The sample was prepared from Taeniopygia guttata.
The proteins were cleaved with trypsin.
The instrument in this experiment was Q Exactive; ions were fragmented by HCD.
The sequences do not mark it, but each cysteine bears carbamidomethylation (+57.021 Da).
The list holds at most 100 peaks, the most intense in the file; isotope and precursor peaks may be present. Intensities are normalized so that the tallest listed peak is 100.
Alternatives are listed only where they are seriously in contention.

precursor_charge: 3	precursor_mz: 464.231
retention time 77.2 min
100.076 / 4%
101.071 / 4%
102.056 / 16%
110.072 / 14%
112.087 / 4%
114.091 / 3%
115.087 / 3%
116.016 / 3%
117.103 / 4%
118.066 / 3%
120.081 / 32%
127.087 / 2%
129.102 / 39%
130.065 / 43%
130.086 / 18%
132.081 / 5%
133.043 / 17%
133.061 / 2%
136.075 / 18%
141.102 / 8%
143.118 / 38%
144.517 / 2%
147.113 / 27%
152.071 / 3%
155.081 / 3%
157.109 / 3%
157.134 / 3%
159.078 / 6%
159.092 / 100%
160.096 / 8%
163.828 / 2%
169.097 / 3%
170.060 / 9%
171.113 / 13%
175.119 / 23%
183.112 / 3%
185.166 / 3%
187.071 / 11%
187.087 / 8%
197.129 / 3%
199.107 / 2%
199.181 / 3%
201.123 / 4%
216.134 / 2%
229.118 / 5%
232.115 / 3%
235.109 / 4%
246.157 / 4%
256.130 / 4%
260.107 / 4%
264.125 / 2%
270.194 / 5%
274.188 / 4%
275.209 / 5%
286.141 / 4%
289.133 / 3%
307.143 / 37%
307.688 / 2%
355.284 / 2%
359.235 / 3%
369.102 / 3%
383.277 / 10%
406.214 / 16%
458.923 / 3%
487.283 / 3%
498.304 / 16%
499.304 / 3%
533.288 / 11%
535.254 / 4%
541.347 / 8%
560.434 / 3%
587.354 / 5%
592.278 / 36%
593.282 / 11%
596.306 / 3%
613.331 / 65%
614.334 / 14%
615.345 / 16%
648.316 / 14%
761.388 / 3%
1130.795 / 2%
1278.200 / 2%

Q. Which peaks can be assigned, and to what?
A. 147.113 is y1 | 307.143 is y2 | 406.214 is y3 | 535.254 is y4 | 592.278 is y5 | 270.194 is b2 | 383.277 is b3 | 498.304 is b4 | 613.331 is b5 | 129.102 is y1-H2O | 130.086 is y1-NH3 | 289.133 is y2-H2O | 127.087 is b2-NH3++ | 596.306 is b5-NH3 | 355.284 is a3 | 159.078 is internal-GE-CO | 187.071 is internal-GE | 201.123 is internal-LD-CO | 229.118 is internal-LD | 260.107 is internal-VC | 286.141 is internal-GEV | 102.056 is E immonium | 112.087 is R-NH3 immonium | 133.043 is C(cam) immonium | 159.092 is W immonium | 160.096 is W immonium iso1 | 499.304 is b4 iso1 | 593.282 is y5 iso1 | 614.334 is b5 iso1

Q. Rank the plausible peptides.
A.
- RILDDWGEVCK	confident, 99%

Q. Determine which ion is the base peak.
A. That peak, m/z 159.092, is W immonium: the immonium ion of tryptophan.

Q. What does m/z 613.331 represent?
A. m/z: 613.331 | Ion: b5 | Description: the first 5 residues (RILDD), charge 1+